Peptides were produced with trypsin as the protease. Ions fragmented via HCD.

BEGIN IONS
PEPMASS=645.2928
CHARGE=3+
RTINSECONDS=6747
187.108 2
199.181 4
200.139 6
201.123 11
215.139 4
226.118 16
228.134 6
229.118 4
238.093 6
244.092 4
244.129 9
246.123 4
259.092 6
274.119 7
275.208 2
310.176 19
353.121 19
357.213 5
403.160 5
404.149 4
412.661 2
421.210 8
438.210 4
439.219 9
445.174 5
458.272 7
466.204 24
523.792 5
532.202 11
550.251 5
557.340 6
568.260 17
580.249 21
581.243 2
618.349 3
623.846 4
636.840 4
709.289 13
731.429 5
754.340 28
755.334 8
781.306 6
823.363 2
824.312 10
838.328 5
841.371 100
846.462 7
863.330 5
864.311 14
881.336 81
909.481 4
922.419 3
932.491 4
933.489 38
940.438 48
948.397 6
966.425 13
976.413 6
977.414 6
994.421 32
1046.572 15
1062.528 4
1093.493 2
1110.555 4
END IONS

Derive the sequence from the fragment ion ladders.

Precursor m/z = 645.2928, charge = 3+, neutral mass = 1932.857 Da.

Reading the y ions from the C-terminus, with water plus a proton (19.018) as the start:
y2 310.176: +291.158 = a gap that could be K + Y
y3 439.219: +129.043 = E
y4 568.260: +129.041 = E
y5 754.340: +186.080 = W
y6 841.371: +87.031 = S
y7 940.438: +99.067 = V
y9 1110.555: +170.117 = a gap that could be A + V, or G + L/I
Final y -> MH+: 823.31 = residues left unassigned

b series, reading in from the N-terminus, initial value a proton (1.007):
b(n) 238.093: +237.086 = residues left unassigned
b(n) 353.121: +115.028 = D
b(n) 466.204: +113.083 = L/I
b(n) 580.249: +114.045 = N
b(n) 709.289: +129.040 = E
b(n) 824.312: +115.023 = D
b(n) 881.336: +57.024 = G
b(n) 994.421: +113.085 = L/I
b(n) 1093.493: +99.072 = V

From these steps alone: [gap 237.086]DLNEDGLVSWEE[gap 291.158]. Any L could be I.

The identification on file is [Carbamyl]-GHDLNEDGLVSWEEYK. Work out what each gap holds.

The gap of 237.086 is [Carbamyl]-GH, calculated 237.086.
The gap of 291.158 is YK, calculated 291.158.
Whole peptide: calculated 1932.849 Da, measured 1932.857.

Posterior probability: 0.99
What each peak is:
mz,ion
310.176,y2
439.219,y3
568.260,y4
754.340,y5
841.371,y6
940.438,y7
1110.555,y9
238.093,b2
353.121,b3
466.204,b4
580.249,b5
709.289,b6
824.312,b7
412.661,b7^2+
881.336,b8
994.421,b9
1093.493,b10
421.210,y3-H2O
550.251,y4-H2O
823.363,y6-H2O
404.149,b7-NH3^2+
863.330,b8-H2O
864.311,b8-NH3
976.413,b9-H2O
438.210,a4
966.425,a9
187.108,internal VS
200.139,internal LN-CO
201.123,internal DL-CO
228.134,internal LN
229.118,internal DL
244.092,internal NE
246.123,internal SW-CO
259.092,internal EE
274.119,internal SW
357.213,internal GLVS
403.160,internal SWE
445.174,internal WEE
532.202,internal SWEE
977.414,b9-H2O isotope